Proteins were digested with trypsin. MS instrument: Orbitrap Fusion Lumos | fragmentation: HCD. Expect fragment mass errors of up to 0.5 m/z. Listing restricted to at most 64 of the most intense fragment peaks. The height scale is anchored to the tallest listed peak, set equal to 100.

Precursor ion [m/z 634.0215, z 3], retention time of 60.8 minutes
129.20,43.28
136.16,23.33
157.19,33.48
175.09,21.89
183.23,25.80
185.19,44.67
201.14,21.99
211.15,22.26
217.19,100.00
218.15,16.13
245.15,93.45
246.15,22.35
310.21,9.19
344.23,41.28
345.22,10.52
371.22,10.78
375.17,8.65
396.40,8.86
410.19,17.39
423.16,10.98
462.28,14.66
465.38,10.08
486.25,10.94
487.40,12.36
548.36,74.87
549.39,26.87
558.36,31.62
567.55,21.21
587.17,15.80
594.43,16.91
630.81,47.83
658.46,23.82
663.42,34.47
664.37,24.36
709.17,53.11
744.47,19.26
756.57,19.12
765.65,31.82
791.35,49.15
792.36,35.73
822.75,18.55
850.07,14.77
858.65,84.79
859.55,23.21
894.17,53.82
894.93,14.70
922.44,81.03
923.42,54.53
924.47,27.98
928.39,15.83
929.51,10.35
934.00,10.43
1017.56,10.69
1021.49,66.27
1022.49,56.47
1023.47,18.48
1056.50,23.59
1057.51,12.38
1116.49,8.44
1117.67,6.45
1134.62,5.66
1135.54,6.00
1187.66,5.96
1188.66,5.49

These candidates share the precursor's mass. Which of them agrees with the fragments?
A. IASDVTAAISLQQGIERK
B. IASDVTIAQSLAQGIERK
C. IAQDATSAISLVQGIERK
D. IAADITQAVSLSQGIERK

Answer: D
Matches among the b and y ions: 7 for A, 5 for B, 3 for C and 14 for D.

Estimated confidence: confident
What each peak is:
* 1017.56 = y9
* 1116.49 = y10
* 1187.66 = y11
* 594.43 = y11^2
* 658.46 = y12^2
* 709.17 = y13^2
* 765.65 = y14^2
* 822.75 = y15^2
* 858.65 = y16^2
* 894.17 = y17^2
* 185.19 = b2
* 371.22 = b4
* 486.25 = b10^2
* 129.20 = y1-H2O
* 157.19 = a2
* 756.57 = y14-H2O^2 or a8
* 1117.67 = y10 iso1
* 1188.66 = y11 iso1